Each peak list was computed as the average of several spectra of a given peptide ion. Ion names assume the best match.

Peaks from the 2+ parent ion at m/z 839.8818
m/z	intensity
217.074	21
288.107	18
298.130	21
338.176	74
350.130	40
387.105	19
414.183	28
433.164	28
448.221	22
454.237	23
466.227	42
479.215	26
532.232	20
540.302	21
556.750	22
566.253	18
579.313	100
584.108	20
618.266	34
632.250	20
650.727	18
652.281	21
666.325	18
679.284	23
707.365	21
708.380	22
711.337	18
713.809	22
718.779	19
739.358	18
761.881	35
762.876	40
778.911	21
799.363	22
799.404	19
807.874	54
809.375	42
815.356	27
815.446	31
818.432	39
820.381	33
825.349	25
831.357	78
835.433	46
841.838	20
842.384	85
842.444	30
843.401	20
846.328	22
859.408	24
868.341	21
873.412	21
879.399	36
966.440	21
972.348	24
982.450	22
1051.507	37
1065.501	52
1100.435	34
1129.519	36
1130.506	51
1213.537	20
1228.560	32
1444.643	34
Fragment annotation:
mz,ion
338.176,y(2) +YR
466.227,y(3) +Q
579.313,y(4) +L
707.365,y(5) +Q
835.433,y(6) +Q
982.450,y(7) +M[Oxidation]
1129.519,y(8) +M[Oxidation]
1228.560,y(9) +V
1444.643,y(11) +DT
350.130,b(3) +AYD
972.348,b(8)
1100.435,b(9) +Q
1213.537,b(10) +L
448.221,y(3)-H2O
818.432,y(6)-NH3
1065.501,y(8)-CH4SO
556.750,y(8)-NH3^2
713.809,y(11)-H2O^2
433.164,b(4)-H2O
532.232,b(5)-H2O
679.284,b(6)-H2O
807.874,precursor-CH4SO^2
831.357,precursor-NH3^2
1130.506,y(8) isotope
Proposed sequence: AYDTVM[Oxidation]M[Oxidation]QQLQYR
Certainty: 99%
Explained intensity: 47%

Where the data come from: The analysed material came from Zea mays. Acquired with CID fragmentation.